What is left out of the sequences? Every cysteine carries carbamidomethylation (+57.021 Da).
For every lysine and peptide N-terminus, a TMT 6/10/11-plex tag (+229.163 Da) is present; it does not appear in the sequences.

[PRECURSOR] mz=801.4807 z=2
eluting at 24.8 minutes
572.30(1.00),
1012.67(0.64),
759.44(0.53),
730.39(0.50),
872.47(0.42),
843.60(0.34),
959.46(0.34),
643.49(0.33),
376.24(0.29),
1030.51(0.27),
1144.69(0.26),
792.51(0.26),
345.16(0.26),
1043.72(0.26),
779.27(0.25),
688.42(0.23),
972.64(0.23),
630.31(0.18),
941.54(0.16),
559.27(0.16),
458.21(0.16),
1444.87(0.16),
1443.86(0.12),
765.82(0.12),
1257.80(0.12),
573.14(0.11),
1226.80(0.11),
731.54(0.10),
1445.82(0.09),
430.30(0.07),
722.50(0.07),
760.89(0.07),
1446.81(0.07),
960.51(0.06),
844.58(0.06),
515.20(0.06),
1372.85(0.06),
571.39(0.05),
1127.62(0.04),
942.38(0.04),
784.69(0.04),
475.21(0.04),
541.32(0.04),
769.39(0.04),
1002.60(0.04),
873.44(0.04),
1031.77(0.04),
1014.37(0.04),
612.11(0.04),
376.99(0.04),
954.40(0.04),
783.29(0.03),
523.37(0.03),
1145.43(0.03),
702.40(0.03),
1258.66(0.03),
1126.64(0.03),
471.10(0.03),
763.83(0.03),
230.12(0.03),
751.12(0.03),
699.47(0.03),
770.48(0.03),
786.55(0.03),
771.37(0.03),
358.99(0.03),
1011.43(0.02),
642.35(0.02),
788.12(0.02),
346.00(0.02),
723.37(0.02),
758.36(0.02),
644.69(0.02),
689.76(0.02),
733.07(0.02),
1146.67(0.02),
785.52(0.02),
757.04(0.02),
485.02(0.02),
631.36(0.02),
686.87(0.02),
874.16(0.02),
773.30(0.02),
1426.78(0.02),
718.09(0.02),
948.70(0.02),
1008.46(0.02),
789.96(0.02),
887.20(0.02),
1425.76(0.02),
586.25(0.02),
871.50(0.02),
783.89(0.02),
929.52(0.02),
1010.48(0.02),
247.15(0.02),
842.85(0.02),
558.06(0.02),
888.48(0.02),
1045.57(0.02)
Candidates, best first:
  DITAELSAPVK: firm, 99%
Formula: C66[13C]8H126N14[15N]2O22
Calculated monoisotopic mass: 1600.9442 Da
Intensity explained: 67%
Protein: Aftiphilin (AFTPH, Q6ULP2)
Position in protein: 91-101
Protein's organism: Homo sapiens
Stretches of unproven order: none
Fragment ions:
ion	m/z
b1	345.16
y1	376.24
a2	430.30
b2	458.21
y2	475.21
b3-H2O	541.32
b3	559.27
y3	572.30
y3 isotope	573.14
b4	630.31
b4 isotope	631.36
y4	643.49
y4 isotope	644.69
y5	730.39
y5 isotope	731.54
b5	759.44
p-H2O++	792.51
y6	843.60
y6 isotope	844.58
b6	872.47
b6 isotope	873.44
b7-H2O	941.54
b7-H2O isotope	942.38
b7	959.46
b7 isotope	960.51
y7	972.64
b8	1030.51
y8	1043.72
y9-H2O	1126.64
y9	1144.69
b10	1226.80
y10	1257.80
y10 isotope	1258.66

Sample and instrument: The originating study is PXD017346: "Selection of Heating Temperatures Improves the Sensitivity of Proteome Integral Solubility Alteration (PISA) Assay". The analysed material came from Homo sapiens. Conditions of this sample: material: cell line lysate. Protein digestion was performed with trypsin. Acquisition: CID on Orbitrap Fusion. MS2 resolution: low (0.5 m/z tolerance).